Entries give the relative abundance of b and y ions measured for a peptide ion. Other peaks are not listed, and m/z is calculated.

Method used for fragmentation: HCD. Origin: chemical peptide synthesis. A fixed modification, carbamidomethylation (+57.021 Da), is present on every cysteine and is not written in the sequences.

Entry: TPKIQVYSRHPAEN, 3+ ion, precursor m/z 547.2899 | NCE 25
-----
605.838   100.0 b10^2+
689.883   73.2 b12^2+
430.193   59.1 y4
754.404   50.7 b13^2+
133.061   42.3 y1
262.103   25.4 y2
721.381   24.0 y12^2+
537.309   14.1 b9^2+
657.333   12.7 y11^2+
199.108   11.3 b2
667.414   9.9 b6
810.385   9.9 y7
568.345   8.5 b5
769.907   8.5 y13^2+
487.228   7.0 y8^2+
600.791   7.0 y10^2+
654.365   7.0 b11^2+
327.203   5.6 b3
973.449   5.6 y8
333.140   4.2 y3
334.211   4.2 b6^2+
440.287   4.2 b4
284.676   2.8 b5^2+
536.762   2.8 y9^2+
567.252   2.8 y5
723.353   2.8 y6
405.696   1.4 y7^2+
415.742   1.4 b7^2+
-----

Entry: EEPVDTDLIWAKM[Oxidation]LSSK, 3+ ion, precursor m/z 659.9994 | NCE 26
-----
860.453   100.0 y15^2+
762.392   62.8 y13^2+
811.927   23.3 y14^2+
704.879   16.3 y12^2+
259.092   14.0 b2
966.508   9.3 y8
654.355   7.0 y11^2+
483.758   4.7 y8^2+
596.842   4.7 y10^2+
780.428   4.7 y7
709.391   2.3 y6
-----

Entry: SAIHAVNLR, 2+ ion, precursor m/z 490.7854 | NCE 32
-----
572.352   100.0 y5
355.209   94.0 y6^2+
709.410   76.0 y6
501.314   32.0 y4
175.119   19.0 y1
411.751   15.0 y7^2+
409.219   11.0 b4
159.076   9.0 b2
822.494   9.0 y7
402.246   8.0 y3
480.257   6.0 b5
447.269   5.0 y8^2+
693.368   3.0 b7
272.160   2.0 b3
288.203   2.0 y2
579.325   2.0 b6
-----

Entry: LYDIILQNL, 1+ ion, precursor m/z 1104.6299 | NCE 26
-----
618.350   100.0 b5
505.266   93.0 b4
392.182   47.0 b3
731.434   46.0 b6
859.492   23.0 b7
487.287   22.0 y4
374.203   16.0 y3
973.535   16.0 b8
246.145   9.0 y2
277.155   2.0 b2
132.102   1.0 y1
-----

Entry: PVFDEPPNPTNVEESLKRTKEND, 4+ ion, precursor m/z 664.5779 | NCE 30
-----
880.445   100.0 y15^2+
588.266   80.9 b5
781.394   55.3 y13^2+
587.299   53.2 y15^3+
685.319   40.4 b6
459.224   25.5 b4
197.128   23.4 b2
831.918   23.4 y14^2+
690.015   21.3 y18^3+
684.013   19.2 b18^3+
896.415   19.2 b8
674.839   14.9 y11^2+
724.373   14.9 y12^2+
134.045   10.6 y1
985.993   10.6 y17^2+
610.318   8.5 y10^2+
937.466   8.5 y16^2+
344.197   6.4 b3
762.374   6.4 y6
248.088   4.3 y2
545.796   4.3 y9^2+
606.273   4.3 y5
657.664   4.3 y17^3+
890.469   4.3 y7
1348.670   4.3 y11
1090.585   2.1 y9
1219.628   2.1 y10
-----

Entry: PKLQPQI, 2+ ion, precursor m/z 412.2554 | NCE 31
-----
467.298   100.0 b4
357.213   75.9 y3
282.679   74.7 b5^2+
226.155   56.6 b2
132.102   44.6 y1
339.239   43.4 b3
346.708   21.7 b6^2+
692.409   21.7 b6
564.350   19.3 b5
726.451   13.3 y6
-----

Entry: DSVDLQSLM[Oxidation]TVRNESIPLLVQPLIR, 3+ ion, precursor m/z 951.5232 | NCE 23
-----
1048.688   100.0 y9
524.847   71.4 y9^2+
725.467   22.0 y6
1804.875   16.5 b16
846.399   14.3 b15^2+
626.398   13.2 y5
498.340   12.1 y4
802.883   11.0 b14^2+
838.551   11.0 y7
1098.133   7.7 y19^2+
1162.162   7.7 y20^2+
417.162   5.5 b4
530.246   5.5 b5
581.390   4.4 y10^2+
658.304   4.4 b6
824.499   4.4 y14^2+
902.941   4.4 b16^2+
681.340   3.3 b12^2+
924.557   3.3 y16^2+
998.075   3.3 y17^2+
1054.617   3.3 y18^2+
1064.551   3.3 b19^2+
1161.772   3.3 y10
1205.572   3.3 b11
1361.673   3.3 b12
175.119   2.2 y1
302.135   2.2 b3
738.362   2.2 b13^2+
858.420   2.2 b8
1005.456   2.2 b9
1218.704   2.2 y21^2+
1248.804   2.2 y11
1276.217   2.2 y22^2+
1008.009   1.1 b18^2+
-----

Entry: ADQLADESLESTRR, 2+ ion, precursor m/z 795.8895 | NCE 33
-----
702.857   100.0 y12^2+
489.254   83.0 y8^2+
315.130   31.0 b3
175.119   20.0 y1
428.214   10.0 b4
519.300   10.0 y4
424.733   8.0 y7^2+
582.286   7.0 y10^2+
638.828   7.0 y11^2+
977.501   7.0 y8
187.071   6.0 b2
848.458   6.0 y7
1163.565   6.0 y10
1416.660   6.0 b13
546.768   5.0 y9^2+
1092.528   5.0 y9
499.251   4.0 b5
614.278   4.0 b6
760.371   4.0 y13^2+
743.321   3.0 b7
648.342   2.0 y5
761.426   2.0 y6
1276.649   2.0 y11
1072.479   1.0 b10
-----

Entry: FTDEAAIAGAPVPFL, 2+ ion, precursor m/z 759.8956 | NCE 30
-----
376.223   100.0 y3
279.170   24.0 y2
635.267   12.0 b6
572.344   10.0 y5
947.447   9.0 b10
771.440   6.0 y8
748.351   5.0 b7
876.410   5.0 b9
564.230   4.0 b5
132.102   3.0 y1
364.150   3.0 b3
493.193   3.0 b4
819.388   3.0 b8
249.123   2.0 b2
475.292   2.0 y4
643.381   2.0 y6
1143.568   2.0 b12
884.524   1.0 y9
-----

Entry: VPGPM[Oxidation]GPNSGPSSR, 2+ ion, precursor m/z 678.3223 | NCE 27
-----
628.788   100.0 y13^2+
580.262   29.0 y12^2+
551.751   13.0 y11^2+
1159.516   10.0 y12
858.406   7.0 y9
197.128   5.0 b2
801.385   4.0 y8
498.238   2.0 b5
503.257   2.0 y5
590.289   2.0 y6
446.236   1.0 y4
555.260   1.0 b6
1005.442   1.0 y10
1102.495   1.0 y11
-----

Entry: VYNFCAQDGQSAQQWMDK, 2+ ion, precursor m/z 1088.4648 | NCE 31
-----
377.182   100.0 b3
579.260   93.8 y4
993.446   81.2 y8
393.180   71.9 y3
1178.526   71.9 y10
263.139   68.8 b2
1293.553   68.8 y11
262.140   59.4 y2
147.113   53.1 y1
707.318   53.1 y5
1492.649   40.6 y13
835.377   37.5 y6
906.414   34.4 y7
524.250   31.2 b4
1421.611   21.9 y12
684.281   9.4 b5
1121.504   9.4 y9
883.377   6.2 b7
1652.679   6.2 y14
-----

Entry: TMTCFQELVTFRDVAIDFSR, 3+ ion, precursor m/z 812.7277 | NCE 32
-----
1102.544   100.0 y18^2+
972.005   91.8 y16^2+
1052.020   65.1 y17^2+
898.471   54.6 y15^2+
834.441   50.0 y14^2+
233.095   47.7 b2
409.219   40.7 y3
663.844   32.6 y11^2+
769.920   31.4 y13^2+
713.378   29.1 y12^2+
175.119   16.3 y1
334.143   15.1 b3
708.367   8.1 y6
613.320   4.7 y10^2+
922.463   4.7 y8
524.246   3.5 y4
494.174   2.3 b4
641.242   2.3 b5
-----